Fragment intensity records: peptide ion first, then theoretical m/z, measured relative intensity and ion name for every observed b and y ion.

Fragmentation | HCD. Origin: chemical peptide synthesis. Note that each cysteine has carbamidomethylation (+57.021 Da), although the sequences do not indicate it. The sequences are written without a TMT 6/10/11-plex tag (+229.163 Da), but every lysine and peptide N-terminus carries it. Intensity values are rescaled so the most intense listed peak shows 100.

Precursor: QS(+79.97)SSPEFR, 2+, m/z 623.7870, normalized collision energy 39
* 175.119 = 91 [y1]
* 322.187 = 100 [y2]
* 358.229 = 23 [b1]
* 548.283 = 27 [y4]
* 635.315 = 6 [y5]
* 722.347 = 20 [y6]
* 925.387 = 7 [b6]

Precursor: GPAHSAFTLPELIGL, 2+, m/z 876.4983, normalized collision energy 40
* 189.123 = 11 [y2]
* 287.192 = 16 [b1]
* 302.207 = 5 [y3]
* 449.243 = 100 [b7++]
* 455.282 = 84 [b3]
* 499.766 = 74 [b8++]
* 556.309 = 26 [b9++]
* 592.340 = 84 [b4]
* 604.835 = 5 [b10++]
* 679.372 = 53 [b5]
* 750.410 = 58 [b6]
* 897.478 = 53 [b7]
* 998.526 = 42 [b8]
* 1111.610 = 21 [b9]

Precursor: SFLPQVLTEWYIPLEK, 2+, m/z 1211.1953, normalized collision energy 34
* 317.202 = 16 [b1]
* 376.276 = 25 [y1]
* 464.271 = 55 [b2]
* 505.318 = 12 [y2]
* 577.355 = 70 [b3]
* 618.402 = 2 [y3]
* 674.407 = 2 [b4]
* 715.455 = 100 [y4]
* 802.466 = 16 [b5]
* 828.539 = 12 [y5]
* 901.534 = 14 [b6]
* 991.603 = 6 [y6]
* 1014.619 = 7 [b7]
* 1115.666 = 3 [b8]
* 1177.682 = 5 [y7]
* 1244.709 = 6 [b9]
* 1306.724 = 1 [y8]
* 1407.772 = 3 [y9]
* 1430.788 = 2 [b10]
* 1520.856 = 2 [y10]
* 1593.851 = 2 [b11]
* 1706.936 = 1 [b12]

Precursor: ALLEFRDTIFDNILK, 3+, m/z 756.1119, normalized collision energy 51
* 301.207 = 95 [b1]
* 376.276 = 51 [y1]
* 414.291 = 100 [b2]
* 480.297 = 2 [b6++]
* 489.360 = 33 [y2]
* 489.795 = 2 [y6++]
* 527.375 = 59 [b3]
* 537.811 = 5 [b7++]
* 588.335 = 5 [b8++]
* 602.444 = 5 [y3]
* 656.418 = 79 [b4]
* 716.487 = 5 [y4]
* 718.411 = 2 [b10++]
* 775.924 = 8 [b11++]
* 803.486 = 14 [b5]
* 831.514 = 2 [y5]
* 978.582 = 2 [y6]
* 1074.615 = 3 [b7]
* 1550.842 = 4 [b11]

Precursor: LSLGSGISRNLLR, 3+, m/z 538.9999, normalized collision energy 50
* 175.119 = 100 [y1]
* 201.147 = 2 [y3++]
* 288.203 = 9 [y2]
* 343.254 = 41 [b1]
* 401.287 = 8 [y3]
* 430.286 = 77 [b2]
* 515.330 = 6 [y4]
* 543.370 = 20 [b3]
* 550.835 = 7 [b9++]
* 600.392 = 35 [b4]
* 607.856 = 6 [b10++]
* 687.424 = 18 [b5]
* 744.445 = 25 [b6]
* 857.529 = 4 [b7]
* 944.561 = 2 [b8]

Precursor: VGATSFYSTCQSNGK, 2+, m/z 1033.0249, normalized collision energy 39
* 329.239 = 100 [b1]
* 376.276 = 51 [y1]
* 386.260 = 73 [b2]
* 433.297 = 87 [y2]
* 457.297 = 81 [b3]
* 547.340 = 48 [y3]
* 558.345 = 71 [b4]
* 634.372 = 74 [y4]
* 645.377 = 75 [b5]
* 762.431 = 32 [y5]
* 792.445 = 64 [b6]
* 922.461 = 39 [y6]
* 955.509 = 46 [b7]
* 1023.509 = 34 [y7]
* 1042.541 = 29 [b8]
* 1110.541 = 44 [y8]
* 1143.588 = 14 [b9]
* 1273.604 = 36 [y9]
* 1303.619 = 10 [b10]
* 1420.673 = 18 [y10]
* 1431.678 = 9 [b11]
* 1518.710 = 5 [b12]
* 1608.753 = 6 [y12]
* 1736.811 = 9 [y14]

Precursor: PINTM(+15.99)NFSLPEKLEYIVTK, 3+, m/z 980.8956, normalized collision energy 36
* 327.223 = 2 [b1]
* 376.276 = 33 [y1]
* 440.307 = 26 [b2]
* 477.323 = 43 [y2]
* 554.350 = 18 [b3]
* 576.392 = 38 [y3]
* 655.398 = 16 [b4]
* 689.476 = 21 [y4]
* 726.466 = 28 [y8++]
* 790.987 = 1 [y9++]
* 802.433 = 6 [b5]
* 839.513 = 87 [y10++]
* 852.539 = 34 [y5]
* 896.055 = 14 [y11++]
* 916.476 = 8 [b6]
* 924.010 = 8 [b12++]
* 939.571 = 12 [y12++]
* 980.553 = 80 [b13++]
* 981.582 = 100 [y6]
* 1045.074 = 13 [b14++]
* 1063.544 = 5 [b7]
* 1070.127 = 8 [y14++]
* 1126.605 = 9 [b15++]
* 1143.645 = 2 [y15++]
* 1150.576 = 10 [b8]
* 1183.148 = 9 [b16++]
* 1232.682 = 3 [b17++]
* 1251.190 = 7 [y17++]
* 1263.661 = 11 [b9]
* 1283.206 = 3 [b18++]
* 1451.924 = 2 [y8]
* 1489.756 = 2 [b11]
* 1580.966 = 3 [y9]
* 1678.019 = 16 [y10]
* 1791.103 = 2 [y11]